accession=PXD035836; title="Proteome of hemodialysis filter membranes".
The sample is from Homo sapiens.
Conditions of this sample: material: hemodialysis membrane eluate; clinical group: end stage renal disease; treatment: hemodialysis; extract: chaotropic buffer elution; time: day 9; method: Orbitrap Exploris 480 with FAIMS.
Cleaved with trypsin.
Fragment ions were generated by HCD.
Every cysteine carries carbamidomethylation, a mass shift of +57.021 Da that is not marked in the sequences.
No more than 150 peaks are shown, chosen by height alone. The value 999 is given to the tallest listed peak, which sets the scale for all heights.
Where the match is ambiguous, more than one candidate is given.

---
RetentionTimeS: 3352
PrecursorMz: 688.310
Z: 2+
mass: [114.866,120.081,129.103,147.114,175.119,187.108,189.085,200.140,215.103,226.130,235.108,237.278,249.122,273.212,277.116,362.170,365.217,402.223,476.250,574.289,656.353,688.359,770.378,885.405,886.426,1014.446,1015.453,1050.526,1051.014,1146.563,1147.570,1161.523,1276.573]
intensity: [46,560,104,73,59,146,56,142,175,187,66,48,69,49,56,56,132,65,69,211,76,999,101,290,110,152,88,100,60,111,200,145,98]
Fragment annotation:
| m/z | ion |
|---|---|
| 147.11 | y1 |
| 365.22 | y3 |
| 656.35 | y5 |
| 770.38 | y6 |
| 885.41 | y7 |
| 1014.45 | y8 |
| 1161.52 | y9 |
| 1276.57 | y10 |
| 215.10 | b2 |
| 362.17 | b3 |
| 129.10 | y1-H2O |
| 200.14 | y2-H2O |
| 476.25 | y4-NH3 |
| 187.11 | a2 |
| 249.12 | FE-CO internal |
| 277.12 | FE internal |
| 120.08 | immonium F |
| 1015.45 | y8 iso1 |
Plausible peptides:
#1 VDFEDNYQFAK (prob. 99%)
PTMs: none
Molecular formula: C63H86N14O21
Theoretical neutral mass: 1374.6092 Da
Matched intensity: 52%
Bond coverage: 8 of 10
Protein match: Ficolin-2 (FCN2, Q15485)
Location: 196-206
Peptide ends: one end was not made by the enzyme
Order not fixed by the main ion series: Y7-Q8, F9-A10